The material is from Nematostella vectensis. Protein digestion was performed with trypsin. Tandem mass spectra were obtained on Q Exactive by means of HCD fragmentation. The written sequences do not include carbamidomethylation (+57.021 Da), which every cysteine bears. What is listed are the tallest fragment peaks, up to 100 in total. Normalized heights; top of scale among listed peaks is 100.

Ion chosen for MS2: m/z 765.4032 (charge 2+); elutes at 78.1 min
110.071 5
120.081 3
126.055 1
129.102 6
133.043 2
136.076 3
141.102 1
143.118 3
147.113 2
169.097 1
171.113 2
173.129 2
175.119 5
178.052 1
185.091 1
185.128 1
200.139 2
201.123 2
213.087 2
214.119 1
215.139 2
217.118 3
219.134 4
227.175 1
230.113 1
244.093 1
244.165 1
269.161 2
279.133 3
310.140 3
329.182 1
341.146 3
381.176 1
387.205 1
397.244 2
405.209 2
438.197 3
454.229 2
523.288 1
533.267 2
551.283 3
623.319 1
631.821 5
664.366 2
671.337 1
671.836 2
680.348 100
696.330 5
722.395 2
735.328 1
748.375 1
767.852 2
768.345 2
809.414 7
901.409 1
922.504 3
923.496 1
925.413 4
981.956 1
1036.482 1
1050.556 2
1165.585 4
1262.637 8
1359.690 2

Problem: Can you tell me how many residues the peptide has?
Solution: 13 amino acid residues.

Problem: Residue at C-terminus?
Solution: Arginine [R].

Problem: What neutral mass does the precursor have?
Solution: Using (m/z − 1.00728) × 2, the mass is 1528.792 Da.

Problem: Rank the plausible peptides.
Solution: VAPPDQILYQTER
Assignment confidence: very high
Lower-ranked matches: none

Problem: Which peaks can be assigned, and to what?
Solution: 680.348 [y11++], 1262.637 [y10], 809.414 [y6], 696.330 [y5], 631.821 [y10++], 175.119 [y1], 1165.585 [y9], 310.140 [internal-PPD], 136.076 [immonium Y], 341.146 [internal-PDQ], 143.118 [a2], 438.197 [internal-PPDQ], 922.504 [y7], 551.283 [internal-PPDQI], 533.267 [y4], 1050.556 [y8], 171.113 [b2], 671.836 [y11-NH3++], 664.366 [internal-PPDQIL], 454.229 [internal-PDQI], 405.209 [y3], 213.087 [internal-PD], 1359.690 [y11], 227.175 [internal-IL], 141.102 [internal-AP-CO], 230.113 [internal-QT], 671.337 [y11-H2O++], 185.091 [internal-PD-CO], 169.097 [internal-AP], 244.093 [internal-DQ], 381.176 [internal-APPD]

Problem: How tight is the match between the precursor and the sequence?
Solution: Calc. m/z 765.4016, error +2.1 ppm.

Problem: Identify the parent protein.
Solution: Malectin domain-containing protein (NEMVEDRAFT_v1g179566, A7RLY6), residues 68 to 80.

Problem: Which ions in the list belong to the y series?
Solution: y1, y3, y4, y5, y6, y7, y8, y9, y10 and y11.

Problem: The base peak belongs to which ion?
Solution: m/z 680.348 is due to y11++, that is, the last 11 residues (PPDQILYQTER), charge 2+.